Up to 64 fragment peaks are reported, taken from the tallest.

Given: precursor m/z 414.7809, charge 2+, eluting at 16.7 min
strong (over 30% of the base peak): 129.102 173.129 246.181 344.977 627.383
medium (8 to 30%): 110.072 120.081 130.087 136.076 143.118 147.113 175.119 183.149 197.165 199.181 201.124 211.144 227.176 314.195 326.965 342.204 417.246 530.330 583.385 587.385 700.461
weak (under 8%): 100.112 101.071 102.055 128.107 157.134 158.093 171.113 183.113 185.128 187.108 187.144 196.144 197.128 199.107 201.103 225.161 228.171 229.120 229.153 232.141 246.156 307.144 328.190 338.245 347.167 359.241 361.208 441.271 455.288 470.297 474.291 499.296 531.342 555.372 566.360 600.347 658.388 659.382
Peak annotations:
147.113	y1+ +K
246.181	y2+ +V
361.208	y3+ +D
474.291	y4+ +L
700.461	y6+ +IL
583.385	b5+
129.102	y1-H2O+
130.087	y1-NH3+
228.171	y2-H2O+
229.153	y2-NH3+
225.161	b2-NH3+
338.245	b3-NH3+
566.360	b5-NH3+
Candidates, best first:
1. KILLDVK	leaning, 70%
2. KLLLDVK	doubtful, 30%
These differ only by I and L, which have the same mass.
Precursor neutral mass: 827.547 Da

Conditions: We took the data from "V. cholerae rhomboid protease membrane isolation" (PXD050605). Sampled organism(s): Vibrio cholerae O1 biovar El Tor str. N16961. Recorded for this sample: strain: N16961; material: membrane fraction; fraction: gel band 10. Peptides were produced with trypsin as the protease. These spectra were measured on Orbitrap Fusion Lumos.